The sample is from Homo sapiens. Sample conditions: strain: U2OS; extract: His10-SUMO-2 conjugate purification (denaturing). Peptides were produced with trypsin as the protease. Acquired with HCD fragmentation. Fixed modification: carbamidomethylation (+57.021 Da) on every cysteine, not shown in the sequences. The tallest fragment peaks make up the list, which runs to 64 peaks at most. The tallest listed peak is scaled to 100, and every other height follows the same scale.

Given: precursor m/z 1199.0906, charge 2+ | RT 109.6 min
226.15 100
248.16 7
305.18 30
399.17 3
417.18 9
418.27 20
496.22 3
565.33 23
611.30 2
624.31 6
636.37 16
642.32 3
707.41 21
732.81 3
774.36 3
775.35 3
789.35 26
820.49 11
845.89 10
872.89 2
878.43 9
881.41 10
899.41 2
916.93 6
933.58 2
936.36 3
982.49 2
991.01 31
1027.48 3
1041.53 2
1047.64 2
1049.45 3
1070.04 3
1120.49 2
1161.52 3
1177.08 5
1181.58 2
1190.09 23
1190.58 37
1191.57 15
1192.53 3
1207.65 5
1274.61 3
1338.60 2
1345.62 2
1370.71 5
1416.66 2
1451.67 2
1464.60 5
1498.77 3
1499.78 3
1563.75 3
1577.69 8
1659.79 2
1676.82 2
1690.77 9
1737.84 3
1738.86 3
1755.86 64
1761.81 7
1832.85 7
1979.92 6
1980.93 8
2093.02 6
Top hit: (pyro)-QFGTPKPCQYCNIIAAFIGTK (near certain, 99%)
Mods: cyclisation to pyroglutamate on the N-terminus
Chemical formula: C109H165N27O30S2
Precursor error: +0.4 ppm
Intensity explained: 90%
Source protein: Protein FAM76B (FAM76B, Q5HYJ3)
Neutral mass: 2396.167 Da
Residues whose order the peaks leave open: Q1-F2, P5-K6, P7-C8, C11-N12, T20-K21
Identified fragments: internal-PK at 226.15; y(15) at 1755.86; precursor-NH3(2+) at 1190.58; y(17)(2+) at 991.01; y(3) at 305.18; b(13)(2+) at 789.35; precursor-H2O(2+) at 1190.09; y(5) at 565.33; y(7) at 707.41; y(4) at 418.27; y(6) at 636.37; y(8) at 820.49; b(15)(2+) at 881.41; b(14)(2+) at 845.89; y(15)(2+) at 878.43; b(14) at 1690.77; b(4) at 417.18; b(13) at 1577.69; b(17) 13C at 1980.93; y(2) at 248.16; b(16) at 1832.85; b(15) at 1761.81; b(6)-H2O at 624.31; b(16)(2+) at 916.93; b(18) at 2093.02; b(17) at 1979.92; y(12) at 1370.71; b(12) at 1464.60; y(11) at 1207.65; b(6) at 642.32; y(19)(2+) at 1070.04; y(13) 13C at 1499.78; b(4)-H2O at 399.17; b(9) at 1027.48; internal-PKPCQY at 774.36; y(13) at 1498.77; y(15)-H2O at 1737.84; b(12)(2+) at 732.81; b(5)-H2O at 496.22; y(9) at 933.58; b(8) at 899.41; y(17)-NH3(2+) at 982.49; y(18)(2+) at 1041.53; b(15)-NH3(2+) at 872.89; internal-PKPCQ at 611.30